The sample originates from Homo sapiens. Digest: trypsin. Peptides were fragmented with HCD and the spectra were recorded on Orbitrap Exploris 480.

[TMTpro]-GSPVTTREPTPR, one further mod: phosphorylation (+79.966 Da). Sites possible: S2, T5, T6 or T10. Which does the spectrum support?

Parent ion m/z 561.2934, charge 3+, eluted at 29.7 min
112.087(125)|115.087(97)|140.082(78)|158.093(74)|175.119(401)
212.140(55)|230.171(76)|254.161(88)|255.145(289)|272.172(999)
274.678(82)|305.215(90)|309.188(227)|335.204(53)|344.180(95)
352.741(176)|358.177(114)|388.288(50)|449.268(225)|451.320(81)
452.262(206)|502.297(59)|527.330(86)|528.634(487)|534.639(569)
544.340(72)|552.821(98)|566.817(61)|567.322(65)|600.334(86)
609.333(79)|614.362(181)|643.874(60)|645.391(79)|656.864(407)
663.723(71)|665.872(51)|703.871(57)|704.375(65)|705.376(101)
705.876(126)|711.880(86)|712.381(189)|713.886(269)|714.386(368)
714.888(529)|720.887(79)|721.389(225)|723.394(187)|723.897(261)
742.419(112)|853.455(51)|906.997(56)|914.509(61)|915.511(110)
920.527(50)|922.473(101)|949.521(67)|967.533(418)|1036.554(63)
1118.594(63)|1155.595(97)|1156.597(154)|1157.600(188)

Localized to T10: [TMTpro]-GSPVTTREPT[Phospho]PR. On the basis of b7++ at 502.297 and b8++ at 566.817, the site that fits is T10, not T6. On the basis of b7++ at 502.297 and b8++ at 566.817, the site that fits is T10, not T5. With the modification on T10 there is a fit to b2 at 449.268, b8++ at 566.817 and b4 at 645.391; with it on S2 there is not.

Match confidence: 99%
Peak annotations: 112.087 Imm-R-NH3; 158.093 y1-NH3; 175.119 y1; 254.161 y2-H2O; 255.145 y2-NH3; 272.172 y2; 305.215 cleaved tag; 449.268 b2; 452.262 y4-H3PO4; 502.297 b7++; 528.634 prec-H3PO4+++; 566.817 b8++; 567.322 b8++ iso1; 645.391 b4; 656.864 b10-H3PO4++